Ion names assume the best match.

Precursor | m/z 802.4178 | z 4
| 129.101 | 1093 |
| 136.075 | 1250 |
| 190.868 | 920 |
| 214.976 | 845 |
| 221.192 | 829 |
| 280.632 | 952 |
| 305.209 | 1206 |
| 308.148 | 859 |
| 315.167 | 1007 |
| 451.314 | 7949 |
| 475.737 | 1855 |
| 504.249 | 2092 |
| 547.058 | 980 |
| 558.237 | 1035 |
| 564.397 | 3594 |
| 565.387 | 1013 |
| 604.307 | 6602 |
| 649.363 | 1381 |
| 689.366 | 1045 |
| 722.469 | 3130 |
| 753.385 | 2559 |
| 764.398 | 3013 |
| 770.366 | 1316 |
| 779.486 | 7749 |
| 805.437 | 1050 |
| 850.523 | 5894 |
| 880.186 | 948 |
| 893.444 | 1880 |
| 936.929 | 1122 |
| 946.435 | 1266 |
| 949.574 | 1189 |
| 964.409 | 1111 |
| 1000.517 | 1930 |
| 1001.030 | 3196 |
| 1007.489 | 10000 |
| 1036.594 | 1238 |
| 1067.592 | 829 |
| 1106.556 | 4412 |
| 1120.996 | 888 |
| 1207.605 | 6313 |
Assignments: 451.314 y1; 564.397 y2; 722.469 y4; 779.486 y5; 850.523 y6; 949.574 y7; 1000.517 y17++; 649.363 b4; 764.398 b5; 893.444 b6; 1007.489 b8; 1106.556 b9; 1207.605 b10; 315.167 internal GGVT; 558.237 internal PETET; 136.075 Imm-Y; 305.209 intact tag; 1001.030 y17++ isotope
Peptide matches:
  [iTRAQ8plex]-TATADEGGVTPETETGSVYSVAGGTIK[iTRAQ8plex] (prob. 99%)
Modified residues: an iTRAQ 8-plex tag on the N-terminus and an iTRAQ 8-plex tag on K27
Molecular formula: C123[13C]14H224N34[15N]2O51
Calculated mass: 3205.6452 Da
Explained intensity: 68%
Bonds covered: 12 of 26
Observed mass: 3205.642 Da
Residues the ladder does not order: T1-A4, P11-S20, G24-T25

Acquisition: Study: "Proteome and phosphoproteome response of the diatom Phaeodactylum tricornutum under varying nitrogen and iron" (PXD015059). Taxonomy: Phaeodactylum tricornutum. Recorded for this sample: material: cells; fraction: fraction 2. Data acquired on LTQ Orbitrap Velos.